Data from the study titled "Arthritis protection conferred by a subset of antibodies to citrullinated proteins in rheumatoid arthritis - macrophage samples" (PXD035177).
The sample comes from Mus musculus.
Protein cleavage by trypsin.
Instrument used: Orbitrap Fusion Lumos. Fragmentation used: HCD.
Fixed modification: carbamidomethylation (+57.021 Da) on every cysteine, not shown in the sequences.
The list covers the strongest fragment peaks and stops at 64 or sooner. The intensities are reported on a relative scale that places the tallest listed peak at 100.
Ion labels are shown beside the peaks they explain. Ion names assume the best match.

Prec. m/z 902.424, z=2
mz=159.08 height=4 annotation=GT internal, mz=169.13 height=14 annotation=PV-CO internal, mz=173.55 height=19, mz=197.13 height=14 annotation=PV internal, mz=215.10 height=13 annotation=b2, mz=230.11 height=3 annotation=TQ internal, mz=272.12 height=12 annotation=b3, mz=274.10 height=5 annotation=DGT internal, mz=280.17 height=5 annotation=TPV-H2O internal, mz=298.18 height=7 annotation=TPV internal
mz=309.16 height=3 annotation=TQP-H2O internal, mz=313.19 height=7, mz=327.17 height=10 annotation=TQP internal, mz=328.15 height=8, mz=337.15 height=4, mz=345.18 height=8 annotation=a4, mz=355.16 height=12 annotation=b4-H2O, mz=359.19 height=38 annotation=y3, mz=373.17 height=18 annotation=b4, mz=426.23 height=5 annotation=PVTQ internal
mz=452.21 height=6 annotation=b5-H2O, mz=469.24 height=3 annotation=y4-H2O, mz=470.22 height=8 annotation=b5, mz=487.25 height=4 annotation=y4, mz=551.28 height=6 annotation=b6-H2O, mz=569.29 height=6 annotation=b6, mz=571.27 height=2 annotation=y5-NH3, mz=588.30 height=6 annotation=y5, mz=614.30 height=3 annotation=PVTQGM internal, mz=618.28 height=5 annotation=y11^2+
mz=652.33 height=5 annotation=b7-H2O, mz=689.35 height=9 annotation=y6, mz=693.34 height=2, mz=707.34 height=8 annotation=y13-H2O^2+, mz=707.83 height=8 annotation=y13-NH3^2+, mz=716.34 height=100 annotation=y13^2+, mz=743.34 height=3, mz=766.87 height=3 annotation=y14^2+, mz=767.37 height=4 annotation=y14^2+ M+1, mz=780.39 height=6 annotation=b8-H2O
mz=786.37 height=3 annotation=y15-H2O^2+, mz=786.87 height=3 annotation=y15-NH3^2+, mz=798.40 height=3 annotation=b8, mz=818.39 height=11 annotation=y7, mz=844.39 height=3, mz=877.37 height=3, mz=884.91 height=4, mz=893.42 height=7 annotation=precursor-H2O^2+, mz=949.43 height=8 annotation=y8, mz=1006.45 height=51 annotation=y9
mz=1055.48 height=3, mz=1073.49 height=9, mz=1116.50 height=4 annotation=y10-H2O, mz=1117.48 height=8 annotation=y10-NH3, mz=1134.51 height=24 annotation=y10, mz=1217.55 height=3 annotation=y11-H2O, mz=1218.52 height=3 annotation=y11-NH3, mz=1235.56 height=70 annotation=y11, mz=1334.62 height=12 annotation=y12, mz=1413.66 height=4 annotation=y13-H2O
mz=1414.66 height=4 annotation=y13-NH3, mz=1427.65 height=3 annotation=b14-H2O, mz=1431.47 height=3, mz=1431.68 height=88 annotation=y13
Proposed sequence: VDGTPVTQGMETTQPS(fo)K - probable, 90%
Molecular formula: C74H122N20O30S | Monoisotopic mass: 1802.8356 Da | Intensity explained: 91% | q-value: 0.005 | Residues whose order the peaks leave open: V1-D2, P15-K17